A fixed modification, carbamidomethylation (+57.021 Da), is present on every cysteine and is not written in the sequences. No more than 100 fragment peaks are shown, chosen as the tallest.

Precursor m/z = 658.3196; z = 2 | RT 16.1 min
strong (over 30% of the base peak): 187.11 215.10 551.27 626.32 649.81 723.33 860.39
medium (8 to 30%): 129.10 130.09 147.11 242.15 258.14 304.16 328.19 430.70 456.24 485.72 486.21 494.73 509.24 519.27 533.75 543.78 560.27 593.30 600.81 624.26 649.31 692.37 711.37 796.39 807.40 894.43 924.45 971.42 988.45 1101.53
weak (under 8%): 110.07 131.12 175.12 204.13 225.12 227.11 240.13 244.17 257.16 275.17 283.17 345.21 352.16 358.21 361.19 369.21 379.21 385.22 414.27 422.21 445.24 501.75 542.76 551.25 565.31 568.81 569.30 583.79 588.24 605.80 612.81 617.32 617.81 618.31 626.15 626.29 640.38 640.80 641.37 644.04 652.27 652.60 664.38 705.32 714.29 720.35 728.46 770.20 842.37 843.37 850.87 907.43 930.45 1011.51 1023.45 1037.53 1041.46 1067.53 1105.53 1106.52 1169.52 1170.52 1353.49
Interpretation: DVLQHVDSM(+15.99)QK
Reliability: 0.99
PTMs: oxidation on M9; Explained intensity: 82%; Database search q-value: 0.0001; Protein match: Monoglyceride lipase (MGLL, Q99685); Residues: 99-109; Taxon: Homo sapiens; Neutral mass: 1314.625 Da
Peak identities:
| m/z | ion |
|---|---|
| 110.07 | H immonium |
| 129.10 | y1-H2O |
| 130.09 | y1-NH3 |
| 147.11 | y1 |
| 187.11 | a2 |
| 215.10 | b2 |
| 242.15 | int. LQ |
| 257.16 | y2-H2O |
| 258.14 | y2-NH3 |
| 275.17 | y2 |
| 328.19 | b3 |
| 352.16 | int. HVD |
| 358.21 | y3-CH4SO |
| 379.21 | int. LQH |
| 422.21 | y3 |
| 430.70 | y7++ |
| 445.24 | y4-CH4SO |
| 456.24 | b4 |
| 485.72 | y8-H2O++ |
| 486.21 | y8-NH3++ |
| 494.73 | y8++ |
| 509.24 | y4 |
| 519.27 | y9-CH4SO++ |
| 542.76 | y9-NH3++ |
| 551.27 | y9++ |
| 560.27 | y5-CH4SO |
| 565.31 | a5 |
| 568.81 | y10-CH4SO++ |
| 593.30 | b5 |
| 600.81 | y10++ |
| 624.26 | y5 |
| 626.32 | precursor-CH4SO++ |
| 649.31 | precursor-H2O++ |
| 649.81 | precursor-NH3++ |
| 664.38 | a6 |
| 692.37 | b6 |
| 705.32 | y6-H2O |
| 723.33 | y6 |
| 796.39 | y7-CH4SO |
| 807.40 | b7 |
| 843.37 | y7-NH3 |
| 860.39 | y7 |
| 894.43 | b8 |
| 924.45 | y8-CH4SO |
| 971.42 | y8-NH3 |
| 988.45 | y8 |
| 1023.45 | b9-H2O |
| 1037.53 | y9-CH4SO |
| 1041.46 | b9 |
| 1101.53 | y9 |
| 1105.53 | b10-CH4SO |
| 1169.52 | b10 |
| 1170.52 | b10 13C |

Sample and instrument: Sample source (organism): Homo sapiens. Digestion: trypsin. Instrument used: Orbitrap Exploris 480. Fragmentation used: HCD.